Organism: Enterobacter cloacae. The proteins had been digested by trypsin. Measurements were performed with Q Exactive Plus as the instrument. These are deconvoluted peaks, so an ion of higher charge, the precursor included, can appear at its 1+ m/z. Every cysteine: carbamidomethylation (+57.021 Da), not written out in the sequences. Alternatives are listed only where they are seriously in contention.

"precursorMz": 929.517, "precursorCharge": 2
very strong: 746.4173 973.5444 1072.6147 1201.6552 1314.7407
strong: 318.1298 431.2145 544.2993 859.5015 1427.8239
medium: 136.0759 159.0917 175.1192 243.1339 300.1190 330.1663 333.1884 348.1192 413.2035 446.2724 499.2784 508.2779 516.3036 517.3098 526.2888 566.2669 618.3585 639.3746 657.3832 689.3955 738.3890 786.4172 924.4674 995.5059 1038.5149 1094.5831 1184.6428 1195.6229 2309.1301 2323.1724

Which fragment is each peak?
175.1192 is y1; 333.1884 is y3; 446.2724 is y4; 517.3098 is y5; 618.3585 is y6; 689.3955 is y7; 746.4173 is y8; 859.5015 is y9; 973.5444 is y10; 1072.6147 is y11; 1201.6552 is y12; 1314.7407 is y13; 1427.8239 is y14; 318.1298 is b3; 431.2145 is b4; 544.2993 is b5; 657.3832 is b6; 300.1190 is b3-H2O; 413.2035 is b4-H2O; 526.2888 is b5-H2O; 639.3746 is b6-H2O; 516.3036 is a5; 243.1339 is int. EL; 330.1663 is int. SEL

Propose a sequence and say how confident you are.
TSELLLEVNLGATAIGTR (near certain, 99%)

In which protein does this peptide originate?
Aspartate ammonia-lyase (TUM16652_04680, A0ABD0BP20), residues 221 to 238; number of other genes with the same peptide: 2.